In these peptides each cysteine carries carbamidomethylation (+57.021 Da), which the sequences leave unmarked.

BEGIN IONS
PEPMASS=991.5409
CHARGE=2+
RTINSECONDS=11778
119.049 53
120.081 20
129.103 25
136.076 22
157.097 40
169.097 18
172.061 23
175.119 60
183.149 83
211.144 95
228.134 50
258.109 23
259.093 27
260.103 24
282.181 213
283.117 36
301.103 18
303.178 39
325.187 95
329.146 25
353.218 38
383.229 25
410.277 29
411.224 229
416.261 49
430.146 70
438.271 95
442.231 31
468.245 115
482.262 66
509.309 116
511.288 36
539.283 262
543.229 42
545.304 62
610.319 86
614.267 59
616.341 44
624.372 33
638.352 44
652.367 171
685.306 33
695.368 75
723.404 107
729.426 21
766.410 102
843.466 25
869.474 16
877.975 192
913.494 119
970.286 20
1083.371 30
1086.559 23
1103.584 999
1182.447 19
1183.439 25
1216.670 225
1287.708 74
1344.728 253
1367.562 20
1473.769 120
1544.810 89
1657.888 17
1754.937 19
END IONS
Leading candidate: [Carbamyl]-IAPLAEGALPYNLAELQR
Match probability: 0.99
Error: +2.0 ppm; Cleavages seen: 16 of 17; Protein match: Electrogenic aspartate/glutamate antiporter SLC25A12, mitochondrial (SLC25A12, O75746); Residues: 292-309
Peak labels: 1103.584: y9 | 539.283: internal-PLAEGA | 1344.728: y12 | 411.224: internal-PLAE | 1216.670: y10 | 282.181: internal-APL | 877.975: y16^2 | 1473.769: y13 | 913.494: y17^2 | 509.309: b5 | 468.245: internal-PLAEG | 766.410: b8 | 211.144: internal-PL | 325.187: b3 | 438.271: b4 | 1544.810: y14 | 183.149: internal-PL-CO | 695.368: b7 | 1287.708: y11 | 545.304: y4 | 175.119: y1 | 228.134: b2 | 416.261: y3 | 616.341: y5 | 638.352: b6 | 157.097: b1 | 303.178: y2 | 353.218: internal-APLA | 442.231: internal-AELQ | 410.277: a4 | 843.466: y7 | 329.146: internal-AEGA | 129.103: a1 | 258.109: internal-AEG | 1086.559: y9-NH3 | 136.076: immonium Y | 729.426: y6 | 1754.937: y16 | 169.097: internal-AP | 1657.888: y15

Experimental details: This one is from Homo sapiens. Sample conditions: material: cells; strain: 143B.TK- and its rho0 derivative (mixed); method: SILAC labelling, Q Exactive; silac mix: rho0 cells versus parental 143B.TK- cells. Cleaved with trypsin. Fragmentation method: HCD.